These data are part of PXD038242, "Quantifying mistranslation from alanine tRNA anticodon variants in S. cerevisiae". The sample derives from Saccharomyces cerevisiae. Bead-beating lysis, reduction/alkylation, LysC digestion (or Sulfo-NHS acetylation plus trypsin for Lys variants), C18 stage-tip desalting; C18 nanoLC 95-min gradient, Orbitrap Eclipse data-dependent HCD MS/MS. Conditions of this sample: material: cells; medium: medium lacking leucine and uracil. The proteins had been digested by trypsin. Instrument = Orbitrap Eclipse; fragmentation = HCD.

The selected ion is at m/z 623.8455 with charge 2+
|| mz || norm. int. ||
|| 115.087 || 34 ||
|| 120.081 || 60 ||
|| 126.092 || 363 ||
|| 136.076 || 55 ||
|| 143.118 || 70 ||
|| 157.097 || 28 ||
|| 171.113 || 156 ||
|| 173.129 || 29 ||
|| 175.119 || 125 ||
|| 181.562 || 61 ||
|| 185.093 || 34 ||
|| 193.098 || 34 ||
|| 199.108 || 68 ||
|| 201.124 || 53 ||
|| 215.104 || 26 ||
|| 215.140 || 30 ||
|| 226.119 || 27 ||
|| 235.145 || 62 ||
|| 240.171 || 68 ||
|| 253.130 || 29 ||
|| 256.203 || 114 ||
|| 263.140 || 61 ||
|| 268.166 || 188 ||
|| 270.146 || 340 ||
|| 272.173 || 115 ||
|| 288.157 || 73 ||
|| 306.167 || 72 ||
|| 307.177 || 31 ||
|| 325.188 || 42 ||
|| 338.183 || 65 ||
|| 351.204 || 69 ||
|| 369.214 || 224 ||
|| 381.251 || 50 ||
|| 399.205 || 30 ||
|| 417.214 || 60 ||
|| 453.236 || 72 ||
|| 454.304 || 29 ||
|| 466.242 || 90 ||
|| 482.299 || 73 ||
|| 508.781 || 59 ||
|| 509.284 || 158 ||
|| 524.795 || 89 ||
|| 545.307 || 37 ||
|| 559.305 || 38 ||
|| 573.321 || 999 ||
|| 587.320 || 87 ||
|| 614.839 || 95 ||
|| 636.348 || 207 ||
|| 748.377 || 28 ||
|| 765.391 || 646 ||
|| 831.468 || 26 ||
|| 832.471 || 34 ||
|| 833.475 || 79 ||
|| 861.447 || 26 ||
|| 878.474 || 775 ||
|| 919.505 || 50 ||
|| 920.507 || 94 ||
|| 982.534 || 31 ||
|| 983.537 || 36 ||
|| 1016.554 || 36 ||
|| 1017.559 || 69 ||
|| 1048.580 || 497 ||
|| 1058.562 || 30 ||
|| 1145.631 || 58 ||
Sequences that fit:
* TPK(+42.01)IEK(+42.01)QYR (prob. 0.90)
PTMs: acetylation on K3 and acetylation on K6
Elemental formula: C56H91N15O17
Theoretical neutral mass: 1245.6717 Da
Share of listed intensity explained: 68%
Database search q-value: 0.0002
Protein match: Ferrochelatase, mitochondrial (HEM15, P16622)
Position in protein: 88-96
Residues the ladder does not order: none
Explained peaks: K(ac)-NH3 immonium at 126.092, Y immonium at 136.076, K(ac) immonium at 143.118, a2 at 171.113, y1 at 175.119, b2 at 199.108, int. PK(+42.01)-CO at 240.171, int. PK(+42.01) at 268.166, y2 at 338.183, b3-H2O at 351.204, b3 at 369.214, int. PK(+42.01)I at 381.251, a4 at 454.304, y3 at 466.242, b4 at 482.299, y7²⁺ at 524.795, y8²⁺ at 573.321, precursor-H2O²⁺ at 614.839, y4 at 636.348, y5 at 765.391, y6-NH3 at 861.447, y6 at 878.474, y7 at 1048.580, y8 at 1145.631